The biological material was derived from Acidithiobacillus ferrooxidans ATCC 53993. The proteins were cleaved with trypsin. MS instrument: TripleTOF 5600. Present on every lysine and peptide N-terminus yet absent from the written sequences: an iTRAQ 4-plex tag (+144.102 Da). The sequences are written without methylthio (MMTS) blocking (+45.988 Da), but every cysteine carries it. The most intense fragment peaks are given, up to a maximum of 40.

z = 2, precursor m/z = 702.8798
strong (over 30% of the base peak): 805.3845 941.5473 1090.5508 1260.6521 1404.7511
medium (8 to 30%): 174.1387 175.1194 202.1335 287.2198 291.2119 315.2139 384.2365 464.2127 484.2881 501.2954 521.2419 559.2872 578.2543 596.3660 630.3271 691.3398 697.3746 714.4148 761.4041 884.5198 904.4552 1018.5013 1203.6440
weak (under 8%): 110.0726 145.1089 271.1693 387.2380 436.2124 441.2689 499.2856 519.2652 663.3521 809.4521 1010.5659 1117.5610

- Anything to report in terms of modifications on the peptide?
  No modification to report.

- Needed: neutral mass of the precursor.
  With 1.00728 as the proton mass, (m/z − 1.00728) × 2 = 1403.745 Da.

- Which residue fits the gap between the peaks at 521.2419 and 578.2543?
  Delta = 57.0124; match: glycine (G) (residue mass 57.0215).

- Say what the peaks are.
  175.1194 is y1, 714.4148 is y6, 884.5198 is y8, 941.5473 is y9, 1090.5508 is y10, 1203.6440 is y11, 202.1335 is b1, 315.2139 is b2, 464.2127 is b3, 521.2419 is b4, 578.2543 is b5, 691.3398 is b6, 805.3845 is b7, 904.4552 is b8, 1018.5013 is b9, 1117.5610 is b10, 484.2881 is y4-NH3, 174.1387 is a1, 287.2198 is a2, 436.2124 is a3, 1404.7511 is precursor, 145.1089 is intact tag

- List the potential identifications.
  GLCGGLNVNVLR - confident, 99%

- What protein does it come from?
  ATP synthase gamma chain (atpG, B5ER43), residues 86 to 97.

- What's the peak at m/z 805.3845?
  m/z 805.3845, ion b7, the first 7 residues (GLCGGLN), charge 1+.